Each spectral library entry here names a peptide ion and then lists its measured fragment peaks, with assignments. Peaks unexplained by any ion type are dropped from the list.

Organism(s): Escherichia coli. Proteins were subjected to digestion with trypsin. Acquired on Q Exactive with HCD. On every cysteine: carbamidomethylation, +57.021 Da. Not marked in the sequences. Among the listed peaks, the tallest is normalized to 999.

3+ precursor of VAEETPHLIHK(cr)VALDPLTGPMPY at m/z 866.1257
[
    102.055 : 15 = imm(E)
    104.053 : 18 = imm(M)
    110.072 : 43 = imm(H)
    127.087 : 13 = internal GP-CO
    136.076 : 52 = imm(Y)
    143.118 : 24 = a2
    155.081 : 37 = internal GP
    171.113 : 43 = b2
    173.092 : 22 = internal AE-CO
    182.081 : 15 = y1
    183.149 : 49 = internal PL-CO
    201.087 : 71 = internal AE
    201.105 : 16 = internal PM-CO
    211.143 : 31 = internal PL
    215.139 : 24 = internal LT
    229.100 : 14 = internal PM
    256.129 : 49 = internal TGP
    279.134 : 999 = y2
    294.181 : 58 = internal PLT-H2O
    300.153 : 19 = b3
    312.191 : 29 = internal PLT
    326.173 : 30 = internal LDP
    369.213 : 48 = internal PLTG
    387.170 : 17 = internal TGPM
    397.208 : 26 = internal ALDP
    410.171 : 17 = y3
    429.199 : 14 = b4
    439.256 : 13 = internal LDPL
    564.240 : 14 = y5
    597.304 : 14 = internal PLTGPM
    662.357 : 63 = b11²⁺
    665.294 : 16 = y6
    711.890 : 50 = b12²⁺
    747.409 : 73 = b13²⁺
    764.359 : 13 = b7
    803.952 : 19 = b14²⁺
    852.460 : 20 = b15-H2O²⁺
    861.464 : 143 = b15²⁺
    877.442 : 22 = b8
    909.984 : 31 = b16²⁺
    990.524 : 26 = b9
    1025.540 : 17 = y18-NH3²⁺
    1036.564 : 22 = b19-H2O²⁺
    1045.572 : 12 = b19²⁺
    1127.582 : 22 = b10
    1323.710 : 20 = b11
    1422.773 : 25 = b12
    1493.805 : 15 = b13
    1606.887 : 15 = b14
    1721.922 : 53 = b15
]
Probability: 90%

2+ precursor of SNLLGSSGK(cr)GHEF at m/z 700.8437
[
    102.055 : 39 = imm(E)
    110.072 : 72 = imm(H)
    120.081 : 58 = imm(F)
    174.088 : 40 = a2
    185.056 : 79 = b2-NH3
    202.082 : 999 = b2
    284.197 : 58 = internal LLG
    287.171 : 64 = a3
    297.157 : 17 = b3-H2O
    315.167 : 394 = b3
    324.130 : 49 = internal GHE
    432.186 : 80 = y3
    489.208 : 112 = y4
    685.328 : 41 = y5
    716.356 : 52 = b8
    742.348 : 64 = y6
    829.383 : 78 = y7
    916.419 : 68 = y8
    955.419 : 68 = y9-H2O
    973.439 : 376 = y9
    1086.523 : 133 = y10
    1199.596 : 16 = y11
]
Probability: 90%

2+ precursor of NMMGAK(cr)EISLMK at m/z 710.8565
[
    102.055 : 98 = imm(E)
    104.053 : 665 = imm(M)
    129.102 : 393 = y1-H2O
    130.087 : 216 = y1-NH3
    147.113 : 355 = y1
    218.096 : 999 = a2
    229.064 : 118 = b2-NH3
    246.091 : 687 = b2
    278.153 : 288 = y2
    325.187 : 195 = internal GAK(cr)
    360.102 : 70 = b3-NH3
    377.132 : 252 = b3
    391.240 : 84 = y3
    439.259 : 75 = internal K(cr)EI
    454.229 : 153 = internal GAK(cr)E
    458.762 : 64 = y7²⁺
    478.271 : 408 = y4
    515.744 : 206 = b9²⁺
    591.355 : 207 = y5
    720.395 : 266 = y6
    916.515 : 161 = y7
    987.551 : 104 = y8
    1044.575 : 443 = y9
    1175.619 : 241 = y10
]
Probability: 90%

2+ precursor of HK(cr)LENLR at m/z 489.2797
[
    102.055 : 13 = imm(E)
    110.072 : 999 = imm(H)
    112.087 : 40 = imm(R-NH3)
    158.092 : 53 = y1-NH3
    175.119 : 254 = y1
    244.092 : 31 = internal EN
    271.176 : 17 = y2-NH3
    282.217 : 38 = internal K(cr)L-CO
    288.203 : 28 = y2
    306.192 : 11 = a2
    310.212 : 16 = internal K(cr)L
    334.188 : 180 = b2
    357.179 : 14 = internal LEN
    385.221 : 28 = y3-NH3
    402.247 : 74 = y3
    420.752 : 13 = y6²⁺
    429.260 : 62 = b3-H2O
    470.259 : 36 = internal LENL
    514.261 : 11 = y4-NH3
    531.288 : 91 = y4
    644.373 : 453 = y5
    690.350 : 15 = b5
    840.494 : 387 = y6
]
Probability: 90%